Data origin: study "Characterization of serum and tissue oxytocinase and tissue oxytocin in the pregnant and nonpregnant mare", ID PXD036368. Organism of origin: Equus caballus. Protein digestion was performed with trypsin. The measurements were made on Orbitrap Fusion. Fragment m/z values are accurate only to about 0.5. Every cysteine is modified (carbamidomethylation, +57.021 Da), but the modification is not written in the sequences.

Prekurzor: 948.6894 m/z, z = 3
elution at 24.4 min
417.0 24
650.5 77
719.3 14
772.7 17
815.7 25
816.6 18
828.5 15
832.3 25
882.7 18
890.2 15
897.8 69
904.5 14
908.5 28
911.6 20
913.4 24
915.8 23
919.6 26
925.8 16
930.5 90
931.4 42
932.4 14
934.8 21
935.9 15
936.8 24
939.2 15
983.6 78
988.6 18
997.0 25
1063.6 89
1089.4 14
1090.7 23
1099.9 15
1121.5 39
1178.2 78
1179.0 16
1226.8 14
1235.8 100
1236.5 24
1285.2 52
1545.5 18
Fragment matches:
y7+	832.3
y7++	417.0
y9+	1089.4
y11++	650.5
y13++	772.7
y14++	815.7
y15++	897.8
y17++	983.6
y18++	1063.6
y20++	1178.2
y21++	1235.8
y22++	1285.2
b6+	719.3
b13+	1545.5
Match: CDVDNDCGDYSDEPIQECMSAAHR - firm, 99%
PTMs: only the fixed ones
Formula: C110H166N34O47S4
Calculated monoisotopic mass: 2843.0527 Da
Explained intensity: 53%
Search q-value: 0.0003
Organism: Equus caballus
Precursor neutral mass: 2843.046 Da
Order not fixed by the main ion series: C1-D2, N5-D6, G8-D9, D12-E13, P14-I15, Q16-E17, C18-R24